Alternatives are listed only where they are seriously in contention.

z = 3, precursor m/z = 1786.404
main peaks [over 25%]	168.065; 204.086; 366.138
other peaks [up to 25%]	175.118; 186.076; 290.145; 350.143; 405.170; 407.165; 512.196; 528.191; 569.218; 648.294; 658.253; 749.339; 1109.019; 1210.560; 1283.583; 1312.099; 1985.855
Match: SLGSGGSVSQLFSNFTGSVDDR with an N-glycan of about 3139 Da, composition not settled, taking the precursor as the M+1 isotope peak
Estimated probability: 0.90
Measured neutral mass: 5356.190 Da
Assignments: [(168.065, "ox HexNAc-2H2O"), (175.118, "y1"), (186.076, "ox HexNAc-H2O"), (204.086, "ox HexNAc"), (290.145, "y2"), (366.138, "ox HexHexNAc"), (405.170, "y3"), (512.196, "ox HexHexNAcFuc"), (528.191, "ox Hex2HexNAc"), (648.294, "y6"), (749.339, "y7"), (1109.019, "Y0++"), (1210.560, "Y1++"), (1283.583, "Y1+Fuc++"), (1312.099, "Y2++")]

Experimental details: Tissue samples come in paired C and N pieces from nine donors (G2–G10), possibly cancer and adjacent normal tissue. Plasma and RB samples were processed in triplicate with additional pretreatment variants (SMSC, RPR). Protein cleavage by trypsin. Ion dissociation was performed by HCD.